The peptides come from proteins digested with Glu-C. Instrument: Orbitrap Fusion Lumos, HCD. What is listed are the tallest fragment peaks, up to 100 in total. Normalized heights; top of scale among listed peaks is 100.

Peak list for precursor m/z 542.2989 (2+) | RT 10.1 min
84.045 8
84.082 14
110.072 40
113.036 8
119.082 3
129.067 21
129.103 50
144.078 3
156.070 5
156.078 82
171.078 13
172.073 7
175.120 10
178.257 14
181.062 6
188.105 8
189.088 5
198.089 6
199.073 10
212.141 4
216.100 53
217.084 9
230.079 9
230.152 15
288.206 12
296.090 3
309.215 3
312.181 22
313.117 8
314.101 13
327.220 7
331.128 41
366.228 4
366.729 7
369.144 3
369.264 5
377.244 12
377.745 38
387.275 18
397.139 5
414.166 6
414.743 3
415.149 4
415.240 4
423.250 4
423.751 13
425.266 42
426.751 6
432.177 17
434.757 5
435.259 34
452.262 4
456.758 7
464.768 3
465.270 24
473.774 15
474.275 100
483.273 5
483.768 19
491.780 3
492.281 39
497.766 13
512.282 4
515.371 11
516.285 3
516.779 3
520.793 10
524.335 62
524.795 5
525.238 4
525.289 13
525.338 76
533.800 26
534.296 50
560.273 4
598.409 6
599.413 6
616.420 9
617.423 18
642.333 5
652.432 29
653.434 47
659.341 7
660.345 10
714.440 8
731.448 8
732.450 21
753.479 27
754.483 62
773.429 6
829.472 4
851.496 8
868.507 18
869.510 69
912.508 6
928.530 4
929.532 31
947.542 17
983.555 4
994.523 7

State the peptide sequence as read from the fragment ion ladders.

The 2+ precursor ion, m/z 542.2989, has neutral mass 1082.583 Da.

y-ion series, C-terminus onward, starting at 19.018 (water plus a proton):
y1 156.078: +137.060 = H
y2 312.181: +156.103 = R
y3 425.266: +113.085 = L/I
y4 524.335: +99.069 = V
y5 652.432: +128.097 = K
y6 753.479: +101.047 = T
y7 868.507: +115.028 = D
Subtracting the last y ion from MH+: 215.08 = perhaps N + T, or Q + S (order unknown)

b series, read from the N-terminus, beginning at a proton (1.007):
b2 216.100: +215.093 = perhaps N + T, or Q + S (order unknown)
b3 331.128: +115.028 = D
b4 432.177: +101.049 = T
b5 560.273: +128.096 = K
b6 659.341: +99.068 = V
b8 928.530: +269.189 = perhaps L/I + R (order unknown)
From the final b ion to the full peptide (MH+, water subtracted): 137.05 = H

Putting the steps together: (215.093 Da)DTKVLRH. This is not a full sequence. L stands for leucine or isoleucine, which have the same mass.

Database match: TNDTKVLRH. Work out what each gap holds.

215.093 = TN (calculated 215.091)
Calculated mass 1082.583 Da; observed 1082.583 Da.

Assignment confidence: very strong, 99%
Peak identities: 156.08 = y1, 312.18 = y2, 425.27 = y3, 524.34 = y4, 652.43 = y5, 753.48 = y6, 377.24 = y6 2+, 868.51 = y7, 434.76 = y7 2+, 491.78 = y8 2+, 216.10 = b2, 331.13 = b3, 432.18 = b4, 560.27 = b5, 659.34 = b6, 928.53 = b8, 464.77 = b8 2+, 198.09 = b2-H2O, 199.07 = b2-NH3, 313.12 = b3-H2O, 314.10 = b3-NH3, 414.17 = b4-H2O, 415.15 = b4-NH3, 188.11 = a2, 369.26 = internal VLR, 84.08 = Imm-K-NH3, 110.07 = Imm-H